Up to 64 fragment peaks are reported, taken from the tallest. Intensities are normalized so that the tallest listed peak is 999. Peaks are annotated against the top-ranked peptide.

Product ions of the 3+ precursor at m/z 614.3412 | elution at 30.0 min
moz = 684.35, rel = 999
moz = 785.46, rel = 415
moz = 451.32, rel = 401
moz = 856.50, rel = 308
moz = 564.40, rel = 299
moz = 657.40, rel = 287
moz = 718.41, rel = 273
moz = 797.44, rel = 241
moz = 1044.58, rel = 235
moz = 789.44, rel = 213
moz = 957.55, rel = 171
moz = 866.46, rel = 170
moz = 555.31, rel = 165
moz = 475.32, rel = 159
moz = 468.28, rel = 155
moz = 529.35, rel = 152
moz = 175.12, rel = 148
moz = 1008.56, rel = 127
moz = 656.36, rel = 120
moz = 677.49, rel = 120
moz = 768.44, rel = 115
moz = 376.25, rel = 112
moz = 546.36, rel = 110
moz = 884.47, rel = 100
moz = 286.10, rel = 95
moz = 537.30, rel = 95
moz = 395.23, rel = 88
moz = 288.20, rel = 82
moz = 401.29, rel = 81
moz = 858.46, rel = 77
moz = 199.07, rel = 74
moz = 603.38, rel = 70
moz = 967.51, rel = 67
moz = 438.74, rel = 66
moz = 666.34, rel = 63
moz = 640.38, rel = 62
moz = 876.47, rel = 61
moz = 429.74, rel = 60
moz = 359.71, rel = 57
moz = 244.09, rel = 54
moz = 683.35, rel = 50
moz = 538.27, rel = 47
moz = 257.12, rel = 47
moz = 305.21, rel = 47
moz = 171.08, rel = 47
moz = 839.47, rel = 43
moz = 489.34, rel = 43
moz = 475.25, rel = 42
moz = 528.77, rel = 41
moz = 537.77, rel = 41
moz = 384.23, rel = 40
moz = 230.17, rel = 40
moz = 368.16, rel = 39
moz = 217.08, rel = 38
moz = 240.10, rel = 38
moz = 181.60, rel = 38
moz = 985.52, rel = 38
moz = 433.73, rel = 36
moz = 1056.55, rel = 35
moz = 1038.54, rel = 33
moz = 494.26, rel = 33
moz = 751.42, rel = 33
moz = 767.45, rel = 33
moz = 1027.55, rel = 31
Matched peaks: y1 at 175.12, y2 at 288.20, y3 at 401.29, y4 at 529.35, y5 at 657.40, y6 at 785.46, y7 at 856.50, y8 at 957.55, y9 at 1044.58, b1 at 468.28, b2 at 555.31, b3 at 684.35, b4 at 797.44, b5 at 884.47, b6 at 985.52, b7 at 1056.55, y5-NH3 at 640.38, y6-NH3 at 768.44, y7-NH3 at 839.47, y9-NH3 at 1027.55, b2-H2O at 537.30, b3-H2O at 666.34, b5-H2O at 866.46, b6-H2O at 967.51, b7-H2O at 1038.54, a3 at 656.36, int. SE-H2O at 199.07, int. SE at 217.08, int. QQ at 257.12, cleaved tag at 305.21
Proposed peptide: [TMTpro]-YSELSTAQQQLIR (confident, 99%)
Mods: a TMTpro tag on the N-terminus; Formula: C74[13C]7H134N20[15N]2O26; Error: +0.1 ppm; Explained intensity: 60%; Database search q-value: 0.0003; Residues whose order the peaks leave open: none

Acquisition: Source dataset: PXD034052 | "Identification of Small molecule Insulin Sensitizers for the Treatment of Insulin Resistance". Biological source: Mus musculus. The peptides come from proteins digested with trypsin. Fragment spectra were generated by HCD and measured on Orbitrap Eclipse.